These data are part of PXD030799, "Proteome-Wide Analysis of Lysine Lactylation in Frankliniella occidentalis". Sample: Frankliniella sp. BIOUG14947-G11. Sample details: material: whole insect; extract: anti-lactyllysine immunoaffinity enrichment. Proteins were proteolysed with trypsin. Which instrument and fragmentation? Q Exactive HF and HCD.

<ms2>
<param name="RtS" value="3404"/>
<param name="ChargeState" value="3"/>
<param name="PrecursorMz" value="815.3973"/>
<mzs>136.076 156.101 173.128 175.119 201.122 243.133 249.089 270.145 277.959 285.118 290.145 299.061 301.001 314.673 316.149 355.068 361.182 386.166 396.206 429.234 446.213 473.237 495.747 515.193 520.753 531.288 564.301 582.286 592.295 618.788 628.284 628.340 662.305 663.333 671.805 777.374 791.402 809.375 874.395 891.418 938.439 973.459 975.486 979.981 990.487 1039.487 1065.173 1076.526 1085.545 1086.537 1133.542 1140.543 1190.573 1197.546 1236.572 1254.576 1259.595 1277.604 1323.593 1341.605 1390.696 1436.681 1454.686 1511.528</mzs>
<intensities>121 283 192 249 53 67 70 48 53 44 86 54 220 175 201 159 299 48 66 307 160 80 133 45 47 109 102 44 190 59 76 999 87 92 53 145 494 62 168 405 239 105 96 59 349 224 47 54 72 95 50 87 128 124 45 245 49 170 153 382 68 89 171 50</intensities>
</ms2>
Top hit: K(+72.02)DLYANNVLSGGTTM(+15.99)YPGIADR [90%]
Modifications: lactylation on K1 and oxidation on M15
Chemical formula: C105H166N28O37S
Intensity explained: 81%
Observed mass: 2443.170 Da
Order taken from the database: K1-D2, G18-I19
Peak identities:
immonium Y 136.076
a1 173.128
y1 175.119
internal LS 201.122
internal TM(+15.99) 249.089
y2 290.145
y6(2+) 314.673
b2 316.149
y3 361.182
y7(2+) 396.206
b3 429.234
b7(2+) 446.213
b8(2+) 495.747
y5 531.288
a4 564.301
b4 592.295
y12-H2O(2+) 618.788
y6 628.340
y13-H2O(2+) 662.305
b5 663.333
b6 777.374
y7 791.402
b7-NH3 874.395
b7 891.418
y8 938.439
b8-NH3 973.459
y9-CH4SO 975.486
b8 990.487
y9 1039.487
b9-NH3 1086.537
y10 1140.543
y12-CH4SO 1190.573
y11 1197.546
y12-H2O 1236.572
y12 1254.576
y13-CH4SO 1277.604
y13-H2O 1323.593
y13 1341.605
y14-CH4SO 1390.696
y14-H2O 1436.681
y14 1454.686